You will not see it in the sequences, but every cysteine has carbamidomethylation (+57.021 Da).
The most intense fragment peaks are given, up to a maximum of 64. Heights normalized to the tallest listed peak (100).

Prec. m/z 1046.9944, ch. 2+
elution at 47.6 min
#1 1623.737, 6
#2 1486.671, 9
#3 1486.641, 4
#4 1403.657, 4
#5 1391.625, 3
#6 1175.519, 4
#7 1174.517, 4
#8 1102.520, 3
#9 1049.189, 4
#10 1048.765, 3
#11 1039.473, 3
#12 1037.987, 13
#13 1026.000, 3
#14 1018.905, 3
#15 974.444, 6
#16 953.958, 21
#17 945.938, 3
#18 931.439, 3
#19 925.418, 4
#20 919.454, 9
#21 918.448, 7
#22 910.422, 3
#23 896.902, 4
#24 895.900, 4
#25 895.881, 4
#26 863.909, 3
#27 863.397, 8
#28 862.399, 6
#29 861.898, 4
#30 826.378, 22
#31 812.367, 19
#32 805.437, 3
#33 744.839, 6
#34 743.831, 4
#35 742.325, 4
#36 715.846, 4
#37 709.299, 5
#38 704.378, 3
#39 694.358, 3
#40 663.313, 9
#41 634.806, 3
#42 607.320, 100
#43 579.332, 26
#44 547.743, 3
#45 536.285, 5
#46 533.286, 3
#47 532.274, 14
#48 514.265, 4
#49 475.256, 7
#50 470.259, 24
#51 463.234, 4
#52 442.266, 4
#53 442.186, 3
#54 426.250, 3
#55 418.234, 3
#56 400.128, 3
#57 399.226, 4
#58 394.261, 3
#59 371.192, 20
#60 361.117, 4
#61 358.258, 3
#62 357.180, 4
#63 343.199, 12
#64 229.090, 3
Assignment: ADAIVHPTNNSFYMGGDVGK (confidence 99%)
Molecular formula: C91H137N25O30S
Monoisotopic mass: 2091.9684 Da
Precursor error: +2.8 ppm
Peptide ends: one end was not made by the enzyme
Stretches of unproven order: A1-D2, T8-N9, N10-F12, V18-K20
Annotated peaks: 343.199 a4, 361.117 int MGGD, 371.192 b4, 399.226 int DAIV, 418.234 y4, 442.266 a5, 470.259 b5, 475.256 y5, 514.265 y6-H2O, 532.274 y6, 607.320 b6, 663.313 y7, 704.378 b7, 715.846 b13(2+), 743.831 y14(2+), 812.367 y15(2+), 826.378 y8, 861.898 y16(2+), 862.399 y16(2+) isotope, 895.900 b17(2+), 918.448 y17(2+), 919.454 b9, 953.958 y18(2+), 1037.987 precursor-H2O(2+), 1102.520 b11-H2O, 1174.517 y11, 1175.519 y11 isotope, 1486.671 y14, 1623.737 y15

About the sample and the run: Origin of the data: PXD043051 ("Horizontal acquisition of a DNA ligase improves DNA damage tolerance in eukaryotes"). The sample analysed here came from Adineta vaga. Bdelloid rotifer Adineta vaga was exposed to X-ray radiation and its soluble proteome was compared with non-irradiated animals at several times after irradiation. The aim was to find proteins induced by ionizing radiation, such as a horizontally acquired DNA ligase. Proteolysis: trypsin. Spectra from timsTOF Pro.